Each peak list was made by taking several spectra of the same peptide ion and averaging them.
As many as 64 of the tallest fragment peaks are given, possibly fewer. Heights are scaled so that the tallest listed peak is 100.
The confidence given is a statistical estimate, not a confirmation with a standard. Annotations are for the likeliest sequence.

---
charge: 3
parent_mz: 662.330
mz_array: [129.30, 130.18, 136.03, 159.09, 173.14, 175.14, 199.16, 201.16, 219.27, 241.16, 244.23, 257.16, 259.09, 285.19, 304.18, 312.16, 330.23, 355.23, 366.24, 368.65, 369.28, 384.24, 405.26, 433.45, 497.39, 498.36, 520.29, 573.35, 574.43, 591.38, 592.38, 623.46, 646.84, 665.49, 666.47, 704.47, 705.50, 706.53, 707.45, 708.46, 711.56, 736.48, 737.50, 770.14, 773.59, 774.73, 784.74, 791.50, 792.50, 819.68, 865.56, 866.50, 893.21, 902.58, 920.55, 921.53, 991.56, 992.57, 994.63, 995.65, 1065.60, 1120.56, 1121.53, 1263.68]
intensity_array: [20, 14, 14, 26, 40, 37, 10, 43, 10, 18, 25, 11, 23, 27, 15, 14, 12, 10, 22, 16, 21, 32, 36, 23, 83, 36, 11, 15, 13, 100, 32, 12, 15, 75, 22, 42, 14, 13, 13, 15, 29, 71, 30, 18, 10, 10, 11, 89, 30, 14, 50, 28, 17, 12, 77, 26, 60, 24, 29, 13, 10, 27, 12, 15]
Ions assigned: 175.14 y1, 304.18 y2, 405.26 y3, 591.38 y4, 704.47 y5, 791.50 y6, 920.55 y7, 991.56 y8, 1120.56 y9, 285.19 b2, 384.24 b3, 497.39 b4, 665.49 b6, 736.48 b7, 865.56 b8, 433.45 b8++, 994.63 b9, 1065.60 b10, 573.35 y4-H2O, 902.58 y7-H2O, 366.24 b3-H2O, 1263.68 b12-H2O, 257.16 a2, 708.46 a7, 159.09 immonium W, 498.36 b4 M+1, 592.38 y4 M+1, 666.47 b6 M+1, 705.50 y5 M+1, 737.50 b7 M+1, 792.50 y6 M+1, 866.50 b8 M+1, 921.53 y7 M+1, 992.57 y8 M+1, 995.65 b9 M+1, 1121.53 y9 M+1
Candidate peptides:
1. HFVLPAAEEAESIWTER, 99%
Chemical formula: C90H133N23O28
Explained intensity: 73%
Backbone bonds with an ion: 14 of 16
Order not shown by the fragments: H1-F2, P5-A6

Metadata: The sample derives from Zea mays. Fragment ions were generated by HCD. MS2 resolution: low (0.5 m/z tolerance).